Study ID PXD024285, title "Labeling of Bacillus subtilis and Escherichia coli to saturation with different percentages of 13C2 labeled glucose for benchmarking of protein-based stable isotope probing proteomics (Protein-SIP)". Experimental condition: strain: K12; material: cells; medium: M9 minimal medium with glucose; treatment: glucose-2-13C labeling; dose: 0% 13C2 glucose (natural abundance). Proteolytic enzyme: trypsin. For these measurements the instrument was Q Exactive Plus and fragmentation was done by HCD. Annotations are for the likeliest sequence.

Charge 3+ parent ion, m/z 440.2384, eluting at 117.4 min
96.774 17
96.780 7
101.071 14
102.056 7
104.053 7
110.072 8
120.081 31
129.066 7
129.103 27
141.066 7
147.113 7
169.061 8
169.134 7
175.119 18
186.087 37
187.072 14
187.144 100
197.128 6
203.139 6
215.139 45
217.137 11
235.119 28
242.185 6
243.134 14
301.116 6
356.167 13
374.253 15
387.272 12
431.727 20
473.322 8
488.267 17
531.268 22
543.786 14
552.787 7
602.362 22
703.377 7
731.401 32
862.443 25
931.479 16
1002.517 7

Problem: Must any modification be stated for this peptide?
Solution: No, nothing to report.

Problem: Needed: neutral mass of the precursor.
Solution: Using (m/z − 1.00728) × 3, the mass is 1317.693 Da.

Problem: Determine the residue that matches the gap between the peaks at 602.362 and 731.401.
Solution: Subtraction gives 129.039, which matches the residue mass of glutamate (E) (129.043).

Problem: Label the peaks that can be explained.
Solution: {"175.119": "y_1", "374.253": "y_3", "473.322": "y_4", "602.362": "y_5", "731.401": "y_6", "862.443": "y_7", "431.727": "y_7^2+", "488.267": "y_8^2+", "552.787": "y_9^2+", "215.139": "b_2", "543.786": "y_9-H2O^2+", "197.128": "b_2-H2O", "187.144": "a_2", "243.134": "LE internal", "102.056": "Imm-E", "104.053": "Imm-M"}

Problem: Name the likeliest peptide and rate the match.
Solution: TLELMEEVAKR, near certain

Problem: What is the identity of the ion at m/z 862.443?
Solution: It is y_7 at m/z 862.443: the last 7 residues (MEEVAKR), charge 1+.

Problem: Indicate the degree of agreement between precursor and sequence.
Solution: Theoretical m/z 440.2394; mass error -2.2 ppm.

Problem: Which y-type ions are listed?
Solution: y1, y3, y4, y5, y6, y7, y8 and y9.